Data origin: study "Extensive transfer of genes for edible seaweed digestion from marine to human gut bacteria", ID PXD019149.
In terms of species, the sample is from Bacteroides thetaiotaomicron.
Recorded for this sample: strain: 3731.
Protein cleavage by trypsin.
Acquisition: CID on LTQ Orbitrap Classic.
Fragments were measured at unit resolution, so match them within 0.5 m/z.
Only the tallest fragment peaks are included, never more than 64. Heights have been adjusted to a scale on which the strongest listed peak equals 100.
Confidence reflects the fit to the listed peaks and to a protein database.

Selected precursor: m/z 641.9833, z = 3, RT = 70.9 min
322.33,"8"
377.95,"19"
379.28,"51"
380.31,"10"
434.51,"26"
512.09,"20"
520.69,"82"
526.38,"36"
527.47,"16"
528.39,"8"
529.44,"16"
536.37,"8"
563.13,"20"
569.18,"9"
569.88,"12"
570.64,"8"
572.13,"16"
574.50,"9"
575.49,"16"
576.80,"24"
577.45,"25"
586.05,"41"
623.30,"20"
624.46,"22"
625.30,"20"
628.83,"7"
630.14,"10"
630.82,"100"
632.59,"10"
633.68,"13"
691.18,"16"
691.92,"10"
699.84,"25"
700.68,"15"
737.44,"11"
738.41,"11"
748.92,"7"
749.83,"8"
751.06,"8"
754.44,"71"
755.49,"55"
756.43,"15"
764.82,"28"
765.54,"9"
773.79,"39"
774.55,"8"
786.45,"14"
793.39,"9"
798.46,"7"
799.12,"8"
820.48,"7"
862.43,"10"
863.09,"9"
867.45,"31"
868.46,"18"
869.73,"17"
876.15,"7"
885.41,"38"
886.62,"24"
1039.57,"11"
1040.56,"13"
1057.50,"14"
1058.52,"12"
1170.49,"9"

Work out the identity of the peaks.
y2 +FR: 322.33
y3 +G: 379.28
y4 +F: 526.38
y6 +NN: 754.44
y6^2: 377.95
y7 +L: 867.45
y9 +DG: 1039.57
y9^2: 520.69
y10^2 +V: 569.88
y15^2: 869.73
b5: 536.37
b7 +YS: 786.45
b8 +V: 885.41
b10 +DG: 1057.50
b10^2: 529.44
b11^2 +L: 586.05
b13^2 +NN: 699.84
b14^2 +F: 773.79
y6-NH3: 737.44
y7^2 or b8-H2O^2: 434.51
y3+i: 380.31
y4+i: 527.47
y7+i: 868.46
b10+i: 1058.52

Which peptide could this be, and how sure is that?
ADVLHYSVDGLNNFGFR (99%)

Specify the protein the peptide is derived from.
Outer membrane protein beta-barrel domain-containing protein (BatF92_38220, A0A679HF33), residues 187 to 203; it is shared, with other genes numbering 2.